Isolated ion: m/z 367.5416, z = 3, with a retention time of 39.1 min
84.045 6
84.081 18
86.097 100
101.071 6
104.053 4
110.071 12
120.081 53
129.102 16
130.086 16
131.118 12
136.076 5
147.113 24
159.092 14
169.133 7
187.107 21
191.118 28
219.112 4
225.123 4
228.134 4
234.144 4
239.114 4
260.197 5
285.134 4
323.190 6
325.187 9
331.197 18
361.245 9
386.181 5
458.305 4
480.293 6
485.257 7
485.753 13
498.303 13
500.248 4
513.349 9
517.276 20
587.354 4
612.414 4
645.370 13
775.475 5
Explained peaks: y1 (147.113), y2 (260.197), y3 (361.245), y4 (498.303), y5 (645.370), y5^2+ (323.190), y1-H2O (129.102), y1-NH3 (130.086), y4-H2O (480.293), y8-H2O^2+ (485.257), y8-NH3^2+ (485.753), b2-NH3 (225.123), internal-HT (239.114), internal-FH (285.134), internal-FHT (386.181), imm Q-NH3 (84.045), imm K-NH3 (84.081), imm L/I (86.097), imm Q (101.071), imm H (110.071), imm F (120.081)
Hits:
1. LQDVFHTIK [99%]
Mods: none
Precursor error: +0.3 ppm
Share of listed intensity explained: 65%
Cleavages seen: 5 of 8

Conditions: The sample originates from Maribacter sp. MAR_2009_72. The sample: strain: MAR_2009_72 (DSM 29384); material: cells; medium: HaHa_100V with 0.3 g/L casamino acids; treatment: galactose; dose: 2 g/L; time: harvest at OD600 0.25. For digestion, trypsin was used. The instrument was Q Exactive HF, and the fragmentation method was HCD.